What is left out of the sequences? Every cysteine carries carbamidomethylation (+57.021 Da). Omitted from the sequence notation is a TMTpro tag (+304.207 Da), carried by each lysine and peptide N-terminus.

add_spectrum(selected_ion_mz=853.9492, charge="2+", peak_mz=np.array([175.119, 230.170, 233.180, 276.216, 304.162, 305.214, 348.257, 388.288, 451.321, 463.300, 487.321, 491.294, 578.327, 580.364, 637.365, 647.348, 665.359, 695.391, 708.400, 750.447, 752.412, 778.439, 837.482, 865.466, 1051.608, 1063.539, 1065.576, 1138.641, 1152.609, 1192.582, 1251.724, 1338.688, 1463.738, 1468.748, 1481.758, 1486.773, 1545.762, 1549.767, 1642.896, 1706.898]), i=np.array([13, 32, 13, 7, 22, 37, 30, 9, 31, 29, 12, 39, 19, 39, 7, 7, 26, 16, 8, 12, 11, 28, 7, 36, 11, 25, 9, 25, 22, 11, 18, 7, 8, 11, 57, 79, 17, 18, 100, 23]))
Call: WSSLSM[+15.9949]DEK [0.99]
PTMs: oxidation on M6
Elemental formula: C62[13C]14H121N13[15N]4O24S
Monoisotopic mass: 1705.8842 Da
Bond coverage: 7 of 8
Organism: Homo sapiens
Observed mass: 1705.884 Da
Residues the ladder does not order: S5-M6
Fragment assignments: 451.321: y1; 580.364: y2; 695.391: y3; 491.294: b1; 578.327: b2; 665.359: b3; 778.439: b4; 865.466: y5-CH4SO; 1065.576: y7-CH4SO; 1152.609: y8-CH4SO; 647.348: b3-H2O; 1063.539: b7-CH4SO; 1192.582: b8-CH4SO; 463.300: a1; 637.365: a3; 750.447: a4; 1706.898: prec; 305.214: tag ion

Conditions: The sample was prepared from Homo sapiens. The digesting enzyme was trypsin. Note that the instrument was Q Exactive HF-X. The peak lists were processed by MaxQuant, which moves fragments of known charge to their 1+ m/z.